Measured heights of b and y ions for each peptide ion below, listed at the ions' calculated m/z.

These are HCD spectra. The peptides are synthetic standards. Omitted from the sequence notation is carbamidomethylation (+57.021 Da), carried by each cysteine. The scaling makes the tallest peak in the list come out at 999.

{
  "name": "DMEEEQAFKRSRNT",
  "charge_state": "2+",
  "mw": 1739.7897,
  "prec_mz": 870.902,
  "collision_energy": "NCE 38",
  "masses": [234.1084, 247.0747, 376.1173, 390.2096, 454.7567, 477.2416, 490.2752, 505.1599, 554.3045, 618.8258, 633.3427, 634.2025, 683.3471, 747.8684, 754.3516, 761.4377, 762.2610, 811.3730, 813.3887, 833.2982, 908.5061, 979.5432, 1107.6018, 1236.6444, 1264.5626],
  "heights": [44, 855, 654, 96, 38, 298, 77, 315, 461, 303, 67, 177, 393, 110, 522, 43, 59, 187, 999, 94, 46, 53, 30, 38, 46],
  "annotation": ["y(2)", "b(2)", "b(3)", "y(3)", "y(7)²⁺", "y(4)", "y(8)²⁺", "b(4)", "y(9)²⁺", "y(10)²⁺", "y(5)", "b(5)", "y(11)²⁺", "y(12)²⁺", "b(12)²⁺", "y(6)", "b(6)", "b(13)²⁺", "y(13)²⁺", "b(7)", "y(7)", "y(8)", "y(9)", "y(10)", "b(10)"]
}

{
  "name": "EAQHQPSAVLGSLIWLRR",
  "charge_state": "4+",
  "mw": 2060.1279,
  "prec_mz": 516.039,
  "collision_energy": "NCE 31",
  "masses": [175.1190, 201.0870, 315.6954, 371.9012, 372.2374, 389.6776, 425.1961, 428.7794, 472.2954, 489.9647, 500.8062, 557.3482, 578.3372, 606.8824, 630.3834, 642.4009, 644.7024, 685.9170, 734.4434, 743.4675, 798.4727, 849.3849, 948.4534, 1000.6050],
  "heights": [99, 11, 13, 12, 32, 11, 15, 23, 78, 16, 951, 999, 22, 395, 23, 355, 12, 126, 124, 13, 23, 52, 21, 14],
  "annotation": ["y(1)", "b(2)", "y(4)²⁺", "y(9)³⁺", "y(5)²⁺", "b(7)²⁺", "b(8)²⁺", "y(6)²⁺", "y(7)²⁺", "y(13)³⁺", "y(8)²⁺", "y(9)²⁺", "y(15)³⁺", "y(10)²⁺", "y(4)", "y(11)²⁺", "y(17)³⁺", "y(12)²⁺", "y(13)²⁺", "y(5)", "y(14)²⁺", "b(8)", "b(9)", "y(8)"]
}

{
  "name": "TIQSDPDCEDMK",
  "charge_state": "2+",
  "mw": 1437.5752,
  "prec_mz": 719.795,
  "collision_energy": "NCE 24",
  "masses": [147.1128, 215.1390, 278.1533, 343.1976, 430.2296, 447.6702, 545.2566, 612.7290, 682.2535, 894.3332, 1009.3601, 1046.4095, 1096.3922, 1224.4507],
  "heights": [111, 430, 125, 332, 38, 229, 257, 947, 68, 999, 227, 41, 710, 416],
  "annotation": ["y(1)", "b(2)", "y(2)", "b(3)", "b(4)", "y(7)²⁺", "b(5)", "y(10)²⁺", "y(5)", "y(7)", "y(8)", "b(9)", "y(9)", "y(10)"]
}

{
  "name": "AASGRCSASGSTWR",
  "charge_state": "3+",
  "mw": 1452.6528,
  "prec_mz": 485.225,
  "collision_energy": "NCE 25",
  "masses": [143.0815, 175.1190, 230.1135, 231.6266, 275.1426, 345.6530, 347.1694, 361.1983, 381.1716, 424.6876, 453.1983, 462.2459, 496.7144, 549.2780, 584.2698, 603.2668, 606.2994, 612.7806, 656.2966, 690.2988, 691.8151, 693.3315, 761.3359, 764.3686, 851.4006],
  "heights": [133, 10, 10, 5, 7, 23, 29, 19, 20, 11, 5, 34, 4, 55, 7, 4, 130, 100, 999, 32, 164, 190, 43, 25, 4],
  "annotation": ["b(2)", "y(1)", "b(3)", "y(3)²⁺", "y(4)²⁺", "b(7)²⁺", "y(6)²⁺", "y(2)", "b(8)²⁺", "b(9)²⁺", "b(10)²⁺", "y(3)", "b(11)²⁺", "y(4)", "y(10)²⁺", "b(6)", "y(5)", "y(11)²⁺", "y(12)²⁺", "b(7)", "y(13)²⁺", "y(6)", "b(8)", "y(7)", "y(8)"]
}

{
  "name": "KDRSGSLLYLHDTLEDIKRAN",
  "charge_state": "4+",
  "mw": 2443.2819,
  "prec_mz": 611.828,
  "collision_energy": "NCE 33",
  "masses": [133.0608, 244.1292, 244.6506, 301.1927, 316.1616, 358.7061, 360.1990, 372.7036, 400.2303, 423.2274, 424.2349, 429.2456, 437.8932, 462.5772, 475.5879, 479.7694, 487.2623, 488.2939, 496.2598, 510.7773, 529.9424, 530.2933, 544.2838, 567.3193, 567.6370, 576.9687, 587.8068, 601.3780, 615.3110, 631.3158, 634.3424, 635.8488, 656.3362, 693.3622, 712.8782, 716.4050, 734.3940, 743.8860, 744.3999, 772.7363, 794.4099, 800.4281, 845.4476, 850.9520, 857.4839, 864.9494, 922.4629, 958.5316, 1020.5472, 1059.5793, 1133.6313, 1174.6062],
  "heights": [279, 28, 53, 995, 29, 419, 192, 201, 19, 64, 29, 314, 347, 133, 146, 52, 20, 528, 172, 220, 122, 206, 34, 109, 54, 21, 242, 215, 63, 86, 26, 128, 999, 160, 418, 387, 38, 135, 395, 40, 395, 90, 236, 89, 253, 69, 311, 74, 143, 146, 113, 120],
  "annotation": ["y(1)", "b(2)", "y(4)²⁺", "y(5)²⁺", "b(6)²⁺", "y(6)²⁺", "y(3)", "b(7)²⁺", "b(3)", "y(7)²⁺", "b(11)³⁺", "b(8)²⁺", "y(11)³⁺", "b(12)³⁺", "y(12)³⁺", "y(8)²⁺", "b(4)", "y(4)", "b(13)³⁺", "b(9)²⁺", "y(13)³⁺", "y(9)²⁺", "b(5)", "b(10)²⁺", "y(14)³⁺", "b(15)³⁺", "y(10)²⁺", "y(5)", "b(16)³⁺", "b(6)", "y(16)³⁺", "b(11)²⁺", "y(11)²⁺", "b(12)²⁺", "y(12)²⁺", "y(6)", "y(19)³⁺", "b(13)²⁺", "b(7)", "y(20)³⁺", "y(13)²⁺", "b(14)²⁺", "y(7)", "y(14)²⁺", "b(8)", "b(15)²⁺", "b(16)²⁺", "y(8)", "b(9)", "y(9)", "b(10)", "y(10)"]
}

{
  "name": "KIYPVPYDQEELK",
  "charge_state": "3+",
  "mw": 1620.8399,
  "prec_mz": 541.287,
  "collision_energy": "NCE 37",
  "masses": [147.1128, 242.1863, 251.6548, 260.1969, 301.1891, 381.1874, 389.2395, 405.2496, 502.3024, 511.2455, 518.2820, 601.3708, 646.3406, 761.3676, 861.4869, 924.4309, 1021.4836],
  "heights": [277, 94, 20, 293, 22, 10, 153, 999, 643, 268, 199, 913, 356, 655, 86, 580, 618],
  "annotation": ["y(1)", "b(2)", "b(4)²⁺", "y(2)", "b(5)²⁺", "y(6)²⁺", "y(3)", "b(3)", "b(4)", "y(8)²⁺", "y(4)", "b(5)", "y(5)", "y(6)", "b(7)", "y(7)", "y(8)"]
}

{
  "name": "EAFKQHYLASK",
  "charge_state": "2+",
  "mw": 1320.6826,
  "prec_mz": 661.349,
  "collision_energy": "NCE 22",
  "masses": [147.1128, 201.0870, 234.1448, 305.1819, 348.1554, 418.2660, 476.2504, 487.7745, 544.7798, 561.3087, 581.3293, 588.2958, 596.8273, 604.3090, 718.3882, 741.3679, 846.4468, 904.4312, 974.5418, 1017.5153, 1088.5524],
  "heights": [233, 112, 468, 450, 88, 241, 75, 250, 89, 999, 265, 466, 529, 336, 447, 205, 591, 81, 259, 306, 440],
  "annotation": ["y(1)", "b(2)", "y(2)", "y(3)", "b(3)", "y(4)", "b(4)", "y(8)²⁺", "b(9)²⁺", "y(9)²⁺", "y(5)", "b(10)²⁺", "y(10)²⁺", "b(5)", "y(6)", "b(6)", "y(7)", "b(7)", "y(8)", "b(8)", "b(9)"]
}

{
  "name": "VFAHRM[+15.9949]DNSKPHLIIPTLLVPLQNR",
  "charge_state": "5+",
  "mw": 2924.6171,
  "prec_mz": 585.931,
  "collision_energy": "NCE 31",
  "masses": [175.1190, 247.1441, 289.1619, 306.1743, 314.1823, 363.7165, 417.2205, 437.2054, 455.2401, 517.2613, 530.3045, 554.9559, 592.6506, 611.3412, 625.0016, 627.3573, 658.6841, 696.3788, 726.4257, 734.0735, 775.3882, 831.9303, 839.5098, 873.4036, 888.4724, 936.9987, 987.5225, 1044.0646, 1100.6066],
  "heights": [26, 14, 14, 3, 395, 35, 90, 12, 5, 7, 90, 43, 205, 12, 35, 999, 139, 62, 62, 16, 13, 61, 12, 9, 165, 7, 96, 111, 22],
  "annotation": ["y(1)", "b(2)", "y(2)", "b(5)²⁺", "y(5)²⁺", "y(6)²⁺", "y(3)", "b(7)²⁺", "b(4)", "b(13)³⁺", "y(4)", "b(14)³⁺", "b(15)³⁺", "b(5)", "b(16)³⁺", "y(5)", "b(17)³⁺", "b(18)³⁺", "y(6)", "b(19)³⁺", "b(13)²⁺", "b(14)²⁺", "y(7)", "b(7)", "b(15)²⁺", "b(16)²⁺", "b(17)²⁺", "b(18)²⁺", "b(19)²⁺"]
}

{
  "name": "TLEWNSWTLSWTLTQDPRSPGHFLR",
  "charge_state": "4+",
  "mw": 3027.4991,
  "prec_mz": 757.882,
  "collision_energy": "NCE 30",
  "masses": [175.1190, 215.1390, 288.2030, 344.1816, 530.2609, 533.7989, 591.3123, 644.3038, 655.3416, 705.8655, 726.4045, 731.3359, 762.4075, 812.9313, 813.4366, 905.9710, 949.4870, 1006.0291, 1018.4629, 1056.5529, 1066.5905, 1149.5925, 1193.1085, 1200.5846],
  "heights": [39, 188, 8, 91, 24, 999, 19, 24, 54, 269, 12, 25, 277, 467, 429, 238, 329, 117, 23, 87, 71, 14, 15, 15],
  "annotation": ["y(1)", "b(2)", "y(2)", "b(3)", "b(4)", "y(9)²⁺", "y(10)²⁺", "b(5)", "y(11)²⁺", "y(12)²⁺", "y(6)", "b(6)", "y(13)²⁺", "y(14)²⁺", "y(7)", "y(15)²⁺", "y(16)²⁺", "y(17)²⁺", "b(8)", "y(18)²⁺", "y(9)", "y(19)²⁺", "y(20)²⁺", "b(20)²⁺"]
}

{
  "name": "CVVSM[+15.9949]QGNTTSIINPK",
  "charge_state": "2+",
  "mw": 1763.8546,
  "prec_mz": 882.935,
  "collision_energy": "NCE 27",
  "masses": [147.1128, 244.1656, 260.1064, 358.2085, 359.1747, 584.3766, 660.3348, 721.3008, 753.3851, 772.4564, 987.5469, 1044.5684, 1172.6270, 1406.6945, 1407.6606, 1505.7628],
  "heights": [200, 674, 999, 579, 518, 161, 181, 139, 285, 165, 139, 618, 196, 473, 413, 303],
  "annotation": ["y(1)", "y(2)", "b(2)", "y(3)", "b(3)", "y(5)", "y(12)²⁺", "b(6)", "y(14)²⁺", "y(7)", "y(9)", "y(10)", "y(11)", "y(13)", "b(13)", "y(14)"]
}

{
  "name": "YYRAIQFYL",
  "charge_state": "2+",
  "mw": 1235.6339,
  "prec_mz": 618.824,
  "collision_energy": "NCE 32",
  "masses": [132.1019, 295.1652, 327.1339, 334.1818, 398.2110, 471.7452, 483.2350, 553.2769, 554.2722, 667.3562, 795.4148, 910.5145, 942.4832, 1073.5779, 1105.5465],
  "heights": [140, 376, 20, 18, 105, 44, 85, 12, 69, 207, 847, 59, 999, 22, 155],
  "annotation": ["y(1)", "y(2)", "b(2)", "b(5)²⁺", "b(6)²⁺", "b(7)²⁺", "b(3)", "b(8)²⁺", "b(4)", "b(5)", "b(6)", "y(7)", "b(7)", "y(8)", "b(8)"]
}

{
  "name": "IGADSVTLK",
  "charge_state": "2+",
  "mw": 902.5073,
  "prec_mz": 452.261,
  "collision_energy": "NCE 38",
  "masses": [147.1128, 171.1128, 242.1499, 260.1969, 357.1768, 361.2445, 444.2089, 460.3130, 543.2773, 547.3450, 644.3250, 662.3719, 733.4091, 790.4305],
  "heights": [539, 627, 45, 382, 84, 999, 31, 158, 7, 340, 50, 208, 173, 755],
  "annotation": ["y(1)", "b(2)", "b(3)", "y(2)", "b(4)", "y(3)", "b(5)", "y(4)", "b(6)", "y(5)", "b(7)", "y(6)", "y(7)", "y(8)"]
}